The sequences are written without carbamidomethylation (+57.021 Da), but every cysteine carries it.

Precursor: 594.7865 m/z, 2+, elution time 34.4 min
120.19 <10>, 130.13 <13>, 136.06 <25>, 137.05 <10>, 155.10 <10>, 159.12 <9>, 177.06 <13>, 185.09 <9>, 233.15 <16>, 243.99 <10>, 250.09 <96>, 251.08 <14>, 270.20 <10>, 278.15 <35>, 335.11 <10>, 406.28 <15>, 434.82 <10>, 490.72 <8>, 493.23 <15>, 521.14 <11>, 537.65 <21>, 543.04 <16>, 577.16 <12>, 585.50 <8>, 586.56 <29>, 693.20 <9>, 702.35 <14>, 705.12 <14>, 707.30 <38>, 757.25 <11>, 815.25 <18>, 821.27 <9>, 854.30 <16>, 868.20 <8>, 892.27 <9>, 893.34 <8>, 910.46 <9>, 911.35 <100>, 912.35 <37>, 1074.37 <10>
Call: NYGFWDK(+8.01)DK(+8.01)
Reliability: firm
Backbone bonds with an ion: 8 of 8 | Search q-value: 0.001 | From protein: Hyaluronan and proteoglycan link protein 1 (HAPLN1, P10859) | Position in protein: 237-245 | Observed mass: 1187.558 Da
Peak labels: 120.19 imm F, 136.06 imm Y, 155.10 y1, 159.12 imm W, 250.09 a2, 270.20 y2, 278.15 b2, 335.11 b3, 406.28 y3, 521.14 y4, 537.65 y8^2, 707.30 y5, 854.30 y6, 911.35 y7, 912.35 y7 13C, 1074.37 y8

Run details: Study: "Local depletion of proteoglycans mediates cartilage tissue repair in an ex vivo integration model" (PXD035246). Material from Sus scrofa domesticus was analysed. Conditions of this sample: material: articular cartilage explant; medium: SILAC DMEM with 10% dialyzed FBS, heavy arginine and lysine. Enzymatic digestion was performed using trypsin. Measured on Orbitrap Fusion Lumos (HCD). Fragment masses are of low resolution, good to about 0.5 m/z.